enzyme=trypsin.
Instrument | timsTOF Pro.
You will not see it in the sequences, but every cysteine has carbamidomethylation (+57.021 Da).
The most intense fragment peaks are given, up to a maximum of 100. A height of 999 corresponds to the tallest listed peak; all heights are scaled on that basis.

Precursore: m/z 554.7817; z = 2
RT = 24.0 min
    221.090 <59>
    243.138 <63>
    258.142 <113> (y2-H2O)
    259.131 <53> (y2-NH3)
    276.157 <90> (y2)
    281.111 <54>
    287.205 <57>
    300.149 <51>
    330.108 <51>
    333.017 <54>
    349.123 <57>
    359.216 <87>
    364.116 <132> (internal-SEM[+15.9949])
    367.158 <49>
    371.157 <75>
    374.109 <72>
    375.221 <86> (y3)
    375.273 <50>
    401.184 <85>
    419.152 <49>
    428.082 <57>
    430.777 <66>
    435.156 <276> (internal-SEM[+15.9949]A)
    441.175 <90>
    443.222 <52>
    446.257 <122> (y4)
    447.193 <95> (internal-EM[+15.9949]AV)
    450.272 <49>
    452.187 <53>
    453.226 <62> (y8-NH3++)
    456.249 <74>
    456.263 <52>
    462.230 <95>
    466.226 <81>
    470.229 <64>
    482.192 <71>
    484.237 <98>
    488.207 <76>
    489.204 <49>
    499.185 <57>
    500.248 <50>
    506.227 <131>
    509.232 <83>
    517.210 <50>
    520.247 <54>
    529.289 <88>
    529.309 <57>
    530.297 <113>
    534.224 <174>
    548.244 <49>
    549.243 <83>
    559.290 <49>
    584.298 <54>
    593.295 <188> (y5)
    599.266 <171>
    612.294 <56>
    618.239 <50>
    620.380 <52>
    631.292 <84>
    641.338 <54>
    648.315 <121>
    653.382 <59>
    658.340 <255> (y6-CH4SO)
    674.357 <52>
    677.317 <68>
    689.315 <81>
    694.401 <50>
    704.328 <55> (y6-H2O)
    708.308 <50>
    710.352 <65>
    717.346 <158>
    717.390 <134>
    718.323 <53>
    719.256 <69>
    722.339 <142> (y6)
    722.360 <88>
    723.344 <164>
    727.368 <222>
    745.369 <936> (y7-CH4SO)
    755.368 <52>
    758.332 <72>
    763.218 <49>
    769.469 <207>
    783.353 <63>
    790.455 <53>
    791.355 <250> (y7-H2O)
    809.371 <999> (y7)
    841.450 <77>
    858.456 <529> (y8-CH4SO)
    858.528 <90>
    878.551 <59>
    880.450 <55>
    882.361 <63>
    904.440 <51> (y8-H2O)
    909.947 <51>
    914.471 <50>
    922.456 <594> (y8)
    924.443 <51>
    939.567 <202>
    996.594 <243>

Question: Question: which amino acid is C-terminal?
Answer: K (lysine).

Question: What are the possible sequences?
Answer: SVLSEM[+15.9949]AVEK, almost certain, 99%

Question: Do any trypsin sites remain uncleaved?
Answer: Missed cleavages: none.

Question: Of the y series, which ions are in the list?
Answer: y2, y3, y4, y5, y6, y7 and y8.

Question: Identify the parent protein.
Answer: Angiotensinogen (LOC113112682, A0A6P6QPI0, Carassius auratus), residues 366 to 375 (other genes whose proteins hold it: 9).

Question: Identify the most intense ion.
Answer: Ion y7 is the peak at m/z 809.371: the last 7 residues (SEMAVEK), charge 1+.